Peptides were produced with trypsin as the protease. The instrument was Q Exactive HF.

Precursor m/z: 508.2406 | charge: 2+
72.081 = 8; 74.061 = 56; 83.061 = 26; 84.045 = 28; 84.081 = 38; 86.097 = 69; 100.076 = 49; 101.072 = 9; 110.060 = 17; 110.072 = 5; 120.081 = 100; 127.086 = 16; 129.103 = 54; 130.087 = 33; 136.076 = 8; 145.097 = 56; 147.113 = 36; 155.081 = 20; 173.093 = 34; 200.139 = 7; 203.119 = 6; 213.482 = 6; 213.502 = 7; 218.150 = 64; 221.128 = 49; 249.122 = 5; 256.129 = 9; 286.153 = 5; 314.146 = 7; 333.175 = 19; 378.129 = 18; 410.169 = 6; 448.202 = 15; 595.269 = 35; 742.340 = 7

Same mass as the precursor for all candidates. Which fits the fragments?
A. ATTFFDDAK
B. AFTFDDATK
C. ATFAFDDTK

ATTFFDDAK, candidate A.

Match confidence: 99%
Labelled peaks: 74.061 [Imm-T], 84.081 [Imm-K-NH3], 120.081 [Imm-F], 129.103 [y1-H2O], 130.087 [y1-NH3], 145.097 [a2], 147.113 [y1], 155.081 [b2-H2O], 173.093 [b2], 200.139 [y2-H2O], 218.150 [y2], 221.128 [internal-TF-CO], 249.122 [internal-TF], 256.129 [b3-H2O], 333.175 [y3], 378.129 [internal-FDD], 410.169 [internal-FFD], 448.202 [y4], 595.269 [y5], 742.340 [y6]